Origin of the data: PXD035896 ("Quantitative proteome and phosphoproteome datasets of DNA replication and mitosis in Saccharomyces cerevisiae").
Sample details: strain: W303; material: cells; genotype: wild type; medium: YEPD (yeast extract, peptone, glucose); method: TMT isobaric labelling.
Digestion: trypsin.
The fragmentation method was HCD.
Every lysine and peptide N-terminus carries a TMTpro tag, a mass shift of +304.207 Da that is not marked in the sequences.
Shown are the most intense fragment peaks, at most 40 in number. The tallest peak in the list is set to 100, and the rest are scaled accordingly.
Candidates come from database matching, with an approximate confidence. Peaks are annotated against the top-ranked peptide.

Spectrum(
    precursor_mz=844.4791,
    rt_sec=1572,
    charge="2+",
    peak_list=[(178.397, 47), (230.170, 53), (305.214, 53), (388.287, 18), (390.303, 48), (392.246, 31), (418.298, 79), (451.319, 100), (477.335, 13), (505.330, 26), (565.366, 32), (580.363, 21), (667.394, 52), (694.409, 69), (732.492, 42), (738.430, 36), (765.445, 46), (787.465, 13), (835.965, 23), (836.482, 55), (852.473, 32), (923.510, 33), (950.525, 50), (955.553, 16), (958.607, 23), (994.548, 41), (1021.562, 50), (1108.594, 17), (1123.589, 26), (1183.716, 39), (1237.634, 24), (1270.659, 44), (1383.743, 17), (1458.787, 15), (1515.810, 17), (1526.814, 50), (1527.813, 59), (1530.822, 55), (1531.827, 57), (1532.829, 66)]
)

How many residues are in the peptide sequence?
10 amino acid residues.

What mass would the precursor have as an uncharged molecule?
(m/z − 1.00728) × 2 = 1686.944 Da.

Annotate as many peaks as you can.
305.214 [tag ion]; 390.303 [a(1)]; 418.298 [b(1)]; 451.319 [y(1)]; 565.366 [b(2)]; 580.363 [y(2)]; 667.394 [y(3)]; 694.409 [b(3)]; 738.430 [y(4)]; 765.445 [b(4)]; 835.965 [prec-NH3++]; 836.482 [b(5)]; 852.473 [y(5)]; 923.510 [y(6)]; 950.525 [b(6)]; 994.548 [y(7)]; 1021.562 [b(7)]; 1108.594 [b(8)]; 1123.589 [y(8)]; 1237.634 [b(9)]; 1270.659 [y(9)]

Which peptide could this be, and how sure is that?
1) LFEAANASEK - 99%

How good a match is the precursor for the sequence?
The error is -0.1 ppm, given a calculated m/z of 844.4792.

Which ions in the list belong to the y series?
y1, y2, y3, y4, y5, y6, y7, y8 and y9.

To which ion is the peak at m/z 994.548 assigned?
m/z 994.548 is assigned as y(7), that is, the last 7 residues (AANASEK), charge 1+.